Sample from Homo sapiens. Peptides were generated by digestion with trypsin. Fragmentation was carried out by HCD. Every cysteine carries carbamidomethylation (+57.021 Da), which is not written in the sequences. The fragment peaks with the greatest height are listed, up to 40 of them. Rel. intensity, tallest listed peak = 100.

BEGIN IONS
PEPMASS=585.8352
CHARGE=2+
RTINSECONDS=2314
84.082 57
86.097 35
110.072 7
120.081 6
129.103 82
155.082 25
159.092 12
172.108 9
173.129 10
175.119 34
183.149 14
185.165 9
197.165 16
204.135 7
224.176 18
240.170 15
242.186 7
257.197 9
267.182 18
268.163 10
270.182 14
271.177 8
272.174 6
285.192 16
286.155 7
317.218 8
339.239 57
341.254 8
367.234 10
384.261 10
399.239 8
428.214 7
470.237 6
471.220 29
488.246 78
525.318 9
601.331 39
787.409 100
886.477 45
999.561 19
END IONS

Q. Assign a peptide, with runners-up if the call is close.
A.
1. [Carbamyl]-KLVWIPSER (99%)

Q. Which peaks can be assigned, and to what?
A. 787.409 y6; 488.246 y4; 84.082 Imm-K-NH3; 886.477 y7; 601.331 y5; 86.097 Imm-L/I; 175.119 y1; 471.220 y4-NH3; 999.561 y8; 267.182 b2-H2O; 285.192 b2; 159.092 Imm-W; 367.234 b3-NH3; 268.163 b2-NH3; 384.261 b3; 172.108 b1; 257.197 a2; 399.239 internal LVW; 286.155 internal VW; 470.237 y4-H2O

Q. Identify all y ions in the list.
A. y1, y4, y5, y6, y7 and y8.

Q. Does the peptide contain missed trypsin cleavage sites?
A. Cleavage was missed after K1, for a total of 1.

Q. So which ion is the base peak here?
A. The peak at m/z 787.409 is y6: the last 6 residues (WIPSER), charge 1+.

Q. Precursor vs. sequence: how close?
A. The calculated m/z comes out at 585.8351, for an error of +0.1 ppm.